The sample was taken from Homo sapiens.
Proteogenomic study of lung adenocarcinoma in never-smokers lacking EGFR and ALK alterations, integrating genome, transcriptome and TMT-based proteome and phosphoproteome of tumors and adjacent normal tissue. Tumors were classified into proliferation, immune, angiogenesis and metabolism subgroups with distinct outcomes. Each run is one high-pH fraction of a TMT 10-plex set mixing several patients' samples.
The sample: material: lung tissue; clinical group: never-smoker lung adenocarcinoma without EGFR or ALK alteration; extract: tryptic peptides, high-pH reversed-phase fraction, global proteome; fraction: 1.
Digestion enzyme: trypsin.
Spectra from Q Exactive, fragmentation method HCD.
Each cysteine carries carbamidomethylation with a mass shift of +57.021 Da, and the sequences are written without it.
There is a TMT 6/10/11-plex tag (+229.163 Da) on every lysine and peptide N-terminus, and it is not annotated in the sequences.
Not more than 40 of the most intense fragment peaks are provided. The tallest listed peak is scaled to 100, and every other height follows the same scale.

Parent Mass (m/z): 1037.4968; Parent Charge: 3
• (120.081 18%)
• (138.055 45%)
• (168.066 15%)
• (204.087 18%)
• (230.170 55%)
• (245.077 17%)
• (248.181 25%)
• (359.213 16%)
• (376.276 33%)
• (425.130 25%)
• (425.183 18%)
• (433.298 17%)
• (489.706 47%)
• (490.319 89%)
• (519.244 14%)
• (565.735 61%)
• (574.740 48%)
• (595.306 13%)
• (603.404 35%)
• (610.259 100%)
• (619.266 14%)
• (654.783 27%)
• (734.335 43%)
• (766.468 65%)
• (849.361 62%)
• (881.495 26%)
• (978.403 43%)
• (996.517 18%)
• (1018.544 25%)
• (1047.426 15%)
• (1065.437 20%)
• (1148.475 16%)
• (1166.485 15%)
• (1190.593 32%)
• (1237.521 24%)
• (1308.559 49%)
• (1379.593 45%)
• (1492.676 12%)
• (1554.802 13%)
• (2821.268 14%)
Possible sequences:
* ECSQDESTAAAIFTVQM[Oxidation]DDYLGGK: 99%
Elemental formula: C126[13C]8H210N30[15N]2O48S2 | Intensity explained: 59% | From protein: Scinderin (SCIN, Q9Y6U3) | Protein positions: 69-92 | Organism: Homo sapiens | Observed mass: 3109.469 Da
Peaks accounted for: 120.08 imm F, 230.17 whole tag, 245.08 int(DE), 359.21 b1+, 376.28 y1+, 433.30 y2+, 490.32 y3+, 519.24 b2+, 603.40 y4+, 734.34 b4+, 766.47 y5+, 849.36 b5+, 881.50 y6+, 978.40 b6+, 996.52 y7+, 1047.43 b7-H2O+, 1065.44 b7+, 1148.48 b8-H2O+, 1166.49 b8+, 1237.52 b9+, 1308.56 b10+, 1379.59 b11+, 1492.68 b12+, 1554.80 y12-CH4SO+